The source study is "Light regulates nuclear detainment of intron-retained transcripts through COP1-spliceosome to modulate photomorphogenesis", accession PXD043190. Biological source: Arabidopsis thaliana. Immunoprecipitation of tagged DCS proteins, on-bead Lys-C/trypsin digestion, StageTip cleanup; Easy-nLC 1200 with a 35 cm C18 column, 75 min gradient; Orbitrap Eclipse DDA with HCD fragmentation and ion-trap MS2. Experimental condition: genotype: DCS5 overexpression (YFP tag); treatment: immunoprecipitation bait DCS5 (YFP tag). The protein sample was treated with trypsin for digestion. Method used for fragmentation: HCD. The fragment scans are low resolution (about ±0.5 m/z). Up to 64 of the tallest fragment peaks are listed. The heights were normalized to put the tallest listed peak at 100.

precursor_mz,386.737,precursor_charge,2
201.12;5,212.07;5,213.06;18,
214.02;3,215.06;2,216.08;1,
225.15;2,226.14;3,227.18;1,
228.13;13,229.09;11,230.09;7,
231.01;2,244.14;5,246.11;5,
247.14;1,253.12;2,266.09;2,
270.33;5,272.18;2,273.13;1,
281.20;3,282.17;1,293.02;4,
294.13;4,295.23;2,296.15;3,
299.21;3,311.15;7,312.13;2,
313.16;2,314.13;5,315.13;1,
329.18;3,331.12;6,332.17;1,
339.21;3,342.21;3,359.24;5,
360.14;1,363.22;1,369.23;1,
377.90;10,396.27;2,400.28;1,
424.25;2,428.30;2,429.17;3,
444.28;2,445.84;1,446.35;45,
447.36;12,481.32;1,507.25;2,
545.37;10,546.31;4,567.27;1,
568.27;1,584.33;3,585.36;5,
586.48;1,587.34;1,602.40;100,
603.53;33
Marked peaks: 246.11: y2+ | 359.24: y3+ | 446.35: y4+ | 545.37: y5+ | 602.40: y6+ | 228.13: b3+ | 342.21: y3-NH3+ | 428.30: y4-H2O+ | 584.33: y6-H2O+ | 585.36: y6-NH3+ | 396.27: b5-H2O+ | 377.90: parent-H2O++ | 360.14: y3+ isotope | 447.36: y4+ isotope | 546.31: y5+ isotope | 586.48: y6-NH3+ isotope | 603.53: y6+ isotope
Peptide: GLGVSLAR - firm, 99%
PTMs: none; Formula: C33H61N11O10; Matched intensity: 64%; Cleavages seen: 5 of 7; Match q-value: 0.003; Neutral mass: 771.459 Da; Termini: one end was not made by the enzyme